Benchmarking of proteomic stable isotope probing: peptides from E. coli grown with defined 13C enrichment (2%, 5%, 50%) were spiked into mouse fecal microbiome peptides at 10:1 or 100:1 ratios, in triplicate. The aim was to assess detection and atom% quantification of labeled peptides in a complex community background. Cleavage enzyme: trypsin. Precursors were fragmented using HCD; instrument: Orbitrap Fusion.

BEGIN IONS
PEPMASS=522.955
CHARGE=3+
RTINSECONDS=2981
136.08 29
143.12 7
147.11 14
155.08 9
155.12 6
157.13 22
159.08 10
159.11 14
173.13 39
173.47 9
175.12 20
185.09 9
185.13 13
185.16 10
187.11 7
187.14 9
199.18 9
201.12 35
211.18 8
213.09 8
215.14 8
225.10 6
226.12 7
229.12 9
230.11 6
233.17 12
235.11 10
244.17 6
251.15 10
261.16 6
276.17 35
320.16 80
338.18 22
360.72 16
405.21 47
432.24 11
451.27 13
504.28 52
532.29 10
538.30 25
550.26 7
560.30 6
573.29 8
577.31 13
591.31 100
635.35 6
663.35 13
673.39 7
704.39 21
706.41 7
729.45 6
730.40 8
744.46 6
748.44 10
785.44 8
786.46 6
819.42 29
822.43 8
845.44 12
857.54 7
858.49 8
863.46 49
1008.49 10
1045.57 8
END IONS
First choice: SLLHSPIDLSVETR (0.99)
PTMs: none; Monoisotopic mass: 1565.8413 Da; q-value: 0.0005; Termini: one end was not made by the enzyme
Assignments:
  159.11 internal-SV-CO
  173.13 a_2
  175.12 y_1
  185.09 internal-SP
  187.11 internal-SV
  201.12 b_2
  225.10 internal-HS
  229.12 internal-ID
  251.15 internal-LH
  276.17 y_2
  338.18 internal-LHS
  405.21 y_3
  432.24 b_8 2+
  451.27 b_4
  504.28 y_4
  532.29 b_10 2+
  538.30 b_5
  591.31 y_5
  635.35 b_6
  704.39 y_6
  748.44 b_7
  819.42 y_7
  863.46 b_8
  1045.57 b_10-H2O